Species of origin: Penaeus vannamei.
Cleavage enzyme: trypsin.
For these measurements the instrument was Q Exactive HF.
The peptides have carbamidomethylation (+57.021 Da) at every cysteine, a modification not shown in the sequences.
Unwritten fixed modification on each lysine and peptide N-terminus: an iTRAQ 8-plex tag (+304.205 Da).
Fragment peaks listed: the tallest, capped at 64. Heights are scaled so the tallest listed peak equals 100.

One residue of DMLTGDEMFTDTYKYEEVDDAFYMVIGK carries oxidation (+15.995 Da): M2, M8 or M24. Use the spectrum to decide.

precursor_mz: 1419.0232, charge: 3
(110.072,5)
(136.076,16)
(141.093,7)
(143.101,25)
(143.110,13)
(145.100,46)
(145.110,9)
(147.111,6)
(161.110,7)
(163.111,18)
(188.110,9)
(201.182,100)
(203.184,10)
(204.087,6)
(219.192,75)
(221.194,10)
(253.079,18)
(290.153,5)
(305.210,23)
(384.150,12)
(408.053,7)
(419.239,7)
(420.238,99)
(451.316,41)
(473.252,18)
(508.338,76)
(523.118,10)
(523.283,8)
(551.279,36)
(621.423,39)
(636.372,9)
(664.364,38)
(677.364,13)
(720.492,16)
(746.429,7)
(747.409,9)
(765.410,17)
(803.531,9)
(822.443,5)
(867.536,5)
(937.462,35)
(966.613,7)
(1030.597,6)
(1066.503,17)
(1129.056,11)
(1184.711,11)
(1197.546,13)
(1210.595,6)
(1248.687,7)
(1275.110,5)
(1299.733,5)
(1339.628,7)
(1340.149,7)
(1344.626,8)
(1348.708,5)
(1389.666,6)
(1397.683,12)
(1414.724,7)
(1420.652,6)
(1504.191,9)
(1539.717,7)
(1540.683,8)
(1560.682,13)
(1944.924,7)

A fit to b14^2 at 1129.056, b8 at 1197.546 and b11 at 1560.682 is obtained with M24 and not with M8. M24 accounts for b2 at 551.279, b3 at 664.364 and b6 at 937.462, which M2 cannot do. The modification resides on M24; written in full, DMLTGDEMFTDTYKYEEVDDAFYM[+15.9949]VIGK.

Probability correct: 99%
Peak labels:
imm Y: 136.076
b1: 420.238
y1: 451.316
y2: 508.338
a2: 523.283
b2: 551.279
y3: 621.423
a3: 636.372
b3: 664.364
y4: 720.492
b4-H2O: 747.409
b4: 765.410
y5-CH4SO: 803.531
b5: 822.443
y5: 867.536
b6: 937.462
y6: 1030.597
b7: 1066.503
b14^2: 1129.056
b8: 1197.546
b15^2: 1210.595
y8: 1248.687
b16^2: 1275.110
y9-CH4SO: 1299.733
b17^2: 1339.628
b9: 1344.626
b20^2: 1504.191
b21^2: 1539.717
b11: 1560.682